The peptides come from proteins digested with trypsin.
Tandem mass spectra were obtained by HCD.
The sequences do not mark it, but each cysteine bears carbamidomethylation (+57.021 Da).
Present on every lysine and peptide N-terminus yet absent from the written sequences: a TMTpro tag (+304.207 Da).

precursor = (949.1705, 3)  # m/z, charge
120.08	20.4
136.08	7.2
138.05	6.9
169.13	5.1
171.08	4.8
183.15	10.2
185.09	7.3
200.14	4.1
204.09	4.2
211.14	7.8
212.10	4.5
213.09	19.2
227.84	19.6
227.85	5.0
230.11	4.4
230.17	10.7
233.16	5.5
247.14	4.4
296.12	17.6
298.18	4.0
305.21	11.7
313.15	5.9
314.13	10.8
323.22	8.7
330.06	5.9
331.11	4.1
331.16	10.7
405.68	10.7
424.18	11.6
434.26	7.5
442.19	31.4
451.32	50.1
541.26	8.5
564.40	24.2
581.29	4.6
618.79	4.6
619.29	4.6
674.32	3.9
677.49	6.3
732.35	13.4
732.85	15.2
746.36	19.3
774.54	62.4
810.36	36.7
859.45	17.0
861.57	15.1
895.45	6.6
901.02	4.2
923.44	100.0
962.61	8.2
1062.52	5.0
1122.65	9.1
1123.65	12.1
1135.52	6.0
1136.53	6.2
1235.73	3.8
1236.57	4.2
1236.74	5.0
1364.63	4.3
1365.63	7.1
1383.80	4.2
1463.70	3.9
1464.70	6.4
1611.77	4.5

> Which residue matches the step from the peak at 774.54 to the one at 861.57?
The step is 87.03; serine (S) has residue mass 87.03 and matches it.

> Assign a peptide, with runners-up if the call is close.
{"EM[Oxidation]NDLPDTQVFICTSPLLK": 0.99}

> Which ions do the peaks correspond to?
451.32 (y1), 564.40 (y2), 677.49 (y3), 774.54 (y4), 861.57 (y5), 962.61 (y6), 1122.65 (y7), 1235.73 (y8), 434.26 (b1), 581.29 (b2), 810.36 (b4), 923.44 (b5), 1135.52 (b7), 1236.57 (b8), 1364.63 (b9), 1463.70 (b10), 746.36 (b4-64), 859.45 (b5-64), 895.45 (a5), 183.15 (int LP-28), 185.09 (int SP), 211.14 (int LP), 212.10 (int TQ-18), 213.09 (int PD), 230.11 (int TQ), 247.14 (int VF), 296.12 (int PDT-18), 298.18 (int SPL), 314.13 (int PDT), 442.19 (int PDTQ), 541.26 (int PDTQV), 120.08 (imm. F), 305.21 (intact tag), 1123.65 (y7 13C), 1136.53 (b7 13C), 1236.74 (y8 13C), 1365.63 (b9 13C), 1464.70 (b10 13C)

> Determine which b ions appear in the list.
b1, b2, b4, b5, b7, b8, b9 and b10.

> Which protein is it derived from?
5'(3')-deoxyribonucleotidase, cytosolic type (NT5C, Q8TCD5), residues 86 to 104.

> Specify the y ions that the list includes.
y1, y2, y3, y4, y5, y6, y7 and y8.